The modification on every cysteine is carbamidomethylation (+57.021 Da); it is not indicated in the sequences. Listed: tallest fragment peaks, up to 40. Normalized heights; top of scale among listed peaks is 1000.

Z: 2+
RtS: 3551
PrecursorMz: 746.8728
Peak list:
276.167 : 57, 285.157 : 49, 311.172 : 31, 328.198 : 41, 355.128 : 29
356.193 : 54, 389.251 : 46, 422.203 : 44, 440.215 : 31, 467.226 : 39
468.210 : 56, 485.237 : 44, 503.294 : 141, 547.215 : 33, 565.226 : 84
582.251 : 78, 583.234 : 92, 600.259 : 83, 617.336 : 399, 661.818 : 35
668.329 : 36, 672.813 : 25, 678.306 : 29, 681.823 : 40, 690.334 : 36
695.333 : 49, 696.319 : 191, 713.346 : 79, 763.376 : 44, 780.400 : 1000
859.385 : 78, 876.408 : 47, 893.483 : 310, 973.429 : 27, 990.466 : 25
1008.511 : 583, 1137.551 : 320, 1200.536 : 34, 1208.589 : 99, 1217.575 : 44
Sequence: LGNAEDIYNNLTR (0.99)
Elemental formula: C63H101N19O23 | Theoretical neutral mass: 1491.7318 Da | Precursor error: -0.5 ppm | Matched intensity: 91% | Bond coverage: 11 of 12 | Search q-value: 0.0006 | Cleavage: one end was not made by the enzyme
Fragment annotation:
mz,ion
276.167,y2 +TR
389.251,y3 +L
503.294,y4 +N
617.336,y5 +N
780.400,y6 +Y
893.483,y7 +I
1008.511,y8 +D
1137.551,y9 +E
1208.589,y10 +A
661.818,y11^2 +N
690.334,y12^2 +G
285.157,b3 +LGN
356.193,b4 +A
485.237,b5 +E
600.259,b6 +D
713.346,b7 +I
876.408,b8 +Y
1217.575,b11 +NNL
763.376,y6-NH3
681.823,y12-NH3^2
467.226,b5-H2O
468.210,b5-NH3
582.251,b6-H2O
583.234,b6-NH3
695.333,b7-H2O
696.319,b7-NH3
859.385,b8-NH3
973.429,b9-NH3
328.198,a4

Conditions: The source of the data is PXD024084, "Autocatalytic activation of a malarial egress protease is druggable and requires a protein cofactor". Organism of origin: Plasmodium falciparum 3D7. Conditions of this sample: material: schizonts (in human erythrocytes); extract: anti-HA immunoprecipitate, SDS-PAGE gel band; fraction: gel band D. Proteolytic enzyme: trypsin. Fragmentation: CID; instrument: Orbitrap Fusion Lumos.